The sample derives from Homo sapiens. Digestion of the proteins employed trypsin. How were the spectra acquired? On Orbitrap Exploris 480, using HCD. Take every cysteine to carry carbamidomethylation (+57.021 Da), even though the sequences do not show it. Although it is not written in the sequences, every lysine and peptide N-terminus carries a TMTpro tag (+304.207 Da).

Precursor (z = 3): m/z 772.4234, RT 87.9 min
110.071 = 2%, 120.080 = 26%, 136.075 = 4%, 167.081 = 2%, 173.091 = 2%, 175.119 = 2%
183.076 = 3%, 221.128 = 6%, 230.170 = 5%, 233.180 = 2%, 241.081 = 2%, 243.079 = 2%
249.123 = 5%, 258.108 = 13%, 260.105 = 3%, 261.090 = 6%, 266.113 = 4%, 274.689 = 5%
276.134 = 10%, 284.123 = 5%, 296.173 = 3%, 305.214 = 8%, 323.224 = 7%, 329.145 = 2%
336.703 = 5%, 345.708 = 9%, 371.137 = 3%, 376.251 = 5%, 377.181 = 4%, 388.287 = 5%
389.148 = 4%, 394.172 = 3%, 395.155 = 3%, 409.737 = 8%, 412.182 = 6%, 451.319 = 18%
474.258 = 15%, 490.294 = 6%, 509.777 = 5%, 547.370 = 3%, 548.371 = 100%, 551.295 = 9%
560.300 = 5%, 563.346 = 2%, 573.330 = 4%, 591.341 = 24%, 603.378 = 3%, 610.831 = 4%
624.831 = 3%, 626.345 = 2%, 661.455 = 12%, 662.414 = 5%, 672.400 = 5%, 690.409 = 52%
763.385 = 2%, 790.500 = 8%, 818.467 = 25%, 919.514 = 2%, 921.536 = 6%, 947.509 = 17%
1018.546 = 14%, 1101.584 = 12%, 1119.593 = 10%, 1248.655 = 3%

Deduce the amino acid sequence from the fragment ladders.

The precursor's neutral mass is 2314.248 Da, given m/z 772.4234 and charge 3+.

The y ions, taken from the C-terminus, build up from water plus a proton (19.018):
y1 451.319: +432.301 = K(+304.21)
y2 548.371: +97.052 = P
y3 661.455: +113.084 = L/I
y4 790.500: +129.045 = E
y5 921.536: +131.036 = M
Step from the final y ion to the whole peptide (MH+): 1393.72 = an open gap

b ladder (N-terminus first), start = proton (1.007):
b1 376.251: +375.244 = A with the terminal +304.21
b2 490.294: +114.043 = N
b3 591.341: +101.047 = T
b4 690.409: +99.068 = V
b5 818.467: +128.058 = Q
b6 947.509: +129.042 = E
b7 1018.546: +71.037 = A
b8 1119.593: +101.047 = T

Given the precursor mass, the b ion at 1119.593 and the y ion at 921.536 break bonds that are 275.13 apart: a gap, perhaps F + Q

Reading, N- to C-terminus: ANTVQEAT(275.13 Da)MELPK (unresolved stretches are given as masses). Any L could be I.

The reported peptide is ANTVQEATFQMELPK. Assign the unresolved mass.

FQ weighs 275.127, for the gap of 275.13.
The whole peptide comes to 2314.249 Da, against 2314.248 measured.

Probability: 99%
What each peak is: 548.37 is y2 | 690.41 is b4 | 120.08 is imm(F) | 818.47 is b5 | 591.34 is b3 | 451.32 is y1 | 947.51 is b6 | 1018.55 is b7 | 258.11 is internal QE | 1101.58 is b8-H2O | 661.46 is y3 | 1119.59 is b8 | 276.13 is internal FQ | 790.50 is y4 | 305.21 is intact tag | 921.54 is y5 | 221.13 is internal TF-CO | 261.09 is internal ME | 490.29 is b2 | 274.69 is y2^2 | 249.12 is internal TF | 672.40 is b4-H2O | 376.25 is b1 | 662.41 is a4 | 389.15 is internal QME | 573.33 is b3-H2O | 377.18 is internal TFQ | 371.14 is internal QME-H2O | 1248.66 is b9-H2O | 260.11 is internal QM | 243.08 is internal ME-H2O | 329.15 is internal QEA | 173.09 is internal AT | 563.35 is a3 | 919.51 is a6